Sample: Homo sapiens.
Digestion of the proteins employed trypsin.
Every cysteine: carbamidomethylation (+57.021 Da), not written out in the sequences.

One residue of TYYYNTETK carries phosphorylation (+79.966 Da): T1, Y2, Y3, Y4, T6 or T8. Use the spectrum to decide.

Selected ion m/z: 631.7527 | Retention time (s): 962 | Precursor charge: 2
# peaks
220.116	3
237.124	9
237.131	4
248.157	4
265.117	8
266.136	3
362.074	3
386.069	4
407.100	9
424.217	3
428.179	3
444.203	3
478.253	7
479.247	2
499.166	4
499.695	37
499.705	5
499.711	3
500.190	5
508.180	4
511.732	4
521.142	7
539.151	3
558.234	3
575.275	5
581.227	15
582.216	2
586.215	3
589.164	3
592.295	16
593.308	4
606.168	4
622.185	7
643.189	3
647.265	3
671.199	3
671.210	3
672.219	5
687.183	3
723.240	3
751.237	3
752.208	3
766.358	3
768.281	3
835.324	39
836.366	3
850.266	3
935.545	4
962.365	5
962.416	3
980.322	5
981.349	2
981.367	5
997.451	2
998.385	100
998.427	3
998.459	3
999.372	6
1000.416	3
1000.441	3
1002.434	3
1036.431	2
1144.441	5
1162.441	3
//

The peptide is TYYY[Phospho]NTETK, with the modification on Y4. Placement on Y4 fits b3 at 428.179 and y6 at 835.324; placement on Y3 does not. When tested against y7^2+ at 499.695, y6 at 835.324 and y7 at 998.385, the placement at Y4 holds and the placement at Y2 does not. Compatible with y4 at 478.253, y5 at 592.295 and b4 at 671.210: Y4. Not compatible: T6.

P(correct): 99%
Peaks accounted for: 237.124 (a2), 248.157 (y2), 265.117 (b2), 407.100 (internal YY[Phospho]), 428.179 (b3), 478.253 (y4), 499.695 (y7^2+), 521.142 (internal YY[Phospho]N), 581.227 (y8^2+), 592.295 (y5), 622.185 (internal YY[Phospho]NT), 671.210 (b4), 835.324 (y6), 981.367 (y7-NH3), 998.385 (y7)